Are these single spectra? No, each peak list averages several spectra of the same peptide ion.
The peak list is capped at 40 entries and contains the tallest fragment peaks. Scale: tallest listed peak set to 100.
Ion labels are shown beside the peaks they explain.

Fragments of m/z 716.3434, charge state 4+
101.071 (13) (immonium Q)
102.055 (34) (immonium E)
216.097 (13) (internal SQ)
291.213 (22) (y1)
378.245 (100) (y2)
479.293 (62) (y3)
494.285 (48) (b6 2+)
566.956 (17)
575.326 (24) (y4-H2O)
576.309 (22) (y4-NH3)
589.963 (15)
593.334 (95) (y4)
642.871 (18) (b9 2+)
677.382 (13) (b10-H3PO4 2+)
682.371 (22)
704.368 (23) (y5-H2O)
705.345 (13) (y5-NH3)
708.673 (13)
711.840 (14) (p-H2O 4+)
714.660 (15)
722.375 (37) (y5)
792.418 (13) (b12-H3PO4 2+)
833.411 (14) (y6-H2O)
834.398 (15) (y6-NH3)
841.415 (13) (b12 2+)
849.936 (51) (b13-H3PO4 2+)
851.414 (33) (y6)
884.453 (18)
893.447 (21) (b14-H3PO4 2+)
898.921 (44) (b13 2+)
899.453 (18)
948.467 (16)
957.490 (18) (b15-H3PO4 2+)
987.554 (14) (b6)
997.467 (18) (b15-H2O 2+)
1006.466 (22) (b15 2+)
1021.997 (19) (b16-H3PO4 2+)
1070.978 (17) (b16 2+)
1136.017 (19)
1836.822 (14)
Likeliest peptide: [iTRAQ4plex]-HTFGQK[iTRAQ4plex]PSLS[Phospho]TEDSQEENTSK[iTRAQ4plex], probability 75%; [iTRAQ4plex]-HTFGQK[iTRAQ4plex]PS[Phospho]LSTEDSQEENTSK[iTRAQ4plex], probability 15%; [iTRAQ4plex]-HTFGQK[iTRAQ4plex]PSLST[Phospho]EDSQEENTSK[iTRAQ4plex], probability 5%
The doubt is over which residue is modified.
Protein: FYN-binding protein 1 (Fyb1, O35601)
Residues: 194-214

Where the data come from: Source species: Mus musculus. MS2 fragmentation method: HCD.